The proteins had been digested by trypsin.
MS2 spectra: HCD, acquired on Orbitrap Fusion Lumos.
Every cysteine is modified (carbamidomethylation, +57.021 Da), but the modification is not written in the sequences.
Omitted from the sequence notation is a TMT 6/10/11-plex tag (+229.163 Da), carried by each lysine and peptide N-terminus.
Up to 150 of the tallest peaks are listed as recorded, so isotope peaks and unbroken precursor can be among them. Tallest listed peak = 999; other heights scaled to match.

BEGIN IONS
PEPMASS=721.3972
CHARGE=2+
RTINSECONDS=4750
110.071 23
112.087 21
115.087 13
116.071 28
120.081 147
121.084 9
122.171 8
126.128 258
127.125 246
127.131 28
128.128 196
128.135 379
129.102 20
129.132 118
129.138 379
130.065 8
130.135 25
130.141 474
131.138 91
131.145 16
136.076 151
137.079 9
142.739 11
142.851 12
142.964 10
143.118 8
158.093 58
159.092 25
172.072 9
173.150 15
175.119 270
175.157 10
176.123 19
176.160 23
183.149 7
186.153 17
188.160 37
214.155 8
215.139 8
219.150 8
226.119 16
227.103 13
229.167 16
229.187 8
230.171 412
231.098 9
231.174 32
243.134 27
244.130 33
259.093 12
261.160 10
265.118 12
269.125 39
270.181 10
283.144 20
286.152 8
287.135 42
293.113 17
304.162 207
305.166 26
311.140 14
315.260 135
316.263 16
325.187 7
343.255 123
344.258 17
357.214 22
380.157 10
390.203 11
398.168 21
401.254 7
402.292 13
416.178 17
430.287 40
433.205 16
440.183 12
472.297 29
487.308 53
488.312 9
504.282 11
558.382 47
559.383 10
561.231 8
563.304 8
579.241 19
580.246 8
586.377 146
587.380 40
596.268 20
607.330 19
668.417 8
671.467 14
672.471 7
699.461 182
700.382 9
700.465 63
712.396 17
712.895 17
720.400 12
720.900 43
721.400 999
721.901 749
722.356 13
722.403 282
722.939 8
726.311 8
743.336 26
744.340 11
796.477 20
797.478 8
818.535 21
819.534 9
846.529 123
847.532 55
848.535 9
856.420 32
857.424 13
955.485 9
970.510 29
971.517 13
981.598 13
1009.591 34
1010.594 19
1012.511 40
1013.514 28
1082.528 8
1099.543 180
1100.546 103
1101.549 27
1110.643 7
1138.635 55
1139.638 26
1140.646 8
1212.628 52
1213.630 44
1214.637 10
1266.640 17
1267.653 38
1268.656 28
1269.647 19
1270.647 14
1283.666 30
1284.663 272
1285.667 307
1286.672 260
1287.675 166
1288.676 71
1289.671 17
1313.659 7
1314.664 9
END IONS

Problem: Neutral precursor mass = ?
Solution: Neutral mass: 1440.780 Da; formula: (m/z − 1.00728) × 2.

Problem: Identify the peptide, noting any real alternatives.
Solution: ISGVLFYEER - 99%

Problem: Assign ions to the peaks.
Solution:
mz,ion
175.119,y1 +R
304.162,y2 +E
433.205,y3 +E
596.268,y4 +Y
743.336,y5 +F
856.420,y6 +L
955.485,y7 +V
1012.511,y8 +G
1099.543,y9 +S
343.255,b1 +I
430.287,b2 +S
487.308,b3 +G
586.377,b4 +V
699.461,b5 +L
846.529,b6 +F
1009.591,b7 +Y
1138.635,b8 +E
158.093,y1-NH3
286.152,y2-H2O
287.135,y2-NH3
416.178,y3-NH3
579.241,y4-NH3
726.311,y5-NH3
315.260,a1
402.292,a2
558.382,a4
671.467,a5
818.535,a6
981.598,a7
1110.643,a8
712.396,precursor-H2O^2+
721.400,precursor^2+
226.119,SGV-H2O internal
231.098,EE-CO internal
244.130,SGV internal
259.093,EE internal
261.160,LF internal
265.118,YE-CO internal
270.181,GVL internal
283.144,FY-CO internal
293.113,YE internal
311.140,FY internal
357.214,SGVL internal
440.183,FYE internal
112.087,Imm-R-NH3
120.081,Imm-F
136.076,Imm-Y
230.171,intact tag
126.128,reporter ion
127.125,reporter ion
127.131,reporter ion
128.128,reporter ion
128.135,reporter ion
129.132,reporter ion
129.138,reporter ion
130.135,reporter ion
130.141,reporter ion
131.138,reporter ion
131.145,reporter ion
121.084,Imm-F isotope
137.079,Imm-Y isotope
176.123,y1 isotope
231.174,intact tag isotope
305.166,y2 isotope
316.263,a1 isotope
344.258,b1 isotope
488.312,b3 isotope
559.383,a4 isotope
580.246,y4-NH3 isotope
587.380,b4 isotope
672.471,a5 isotope
700.465,b5 isotope
712.895,precursor-H2O^2+ isotope
721.901,precursor^2+ isotope
722.403,precursor^2+ 2nd isotope
744.340,y5 isotope
819.534,a6 isotope
847.532,b6 isotope
848.535,b6 2nd isotope
857.424,y6 isotope
1010.594,b7 isotope
1013.514,y8 isotope
1100.546,y9 isotope
1101.549,y9 2nd isotope
1139.638,b8 isotope
1140.646,b8 2nd isotope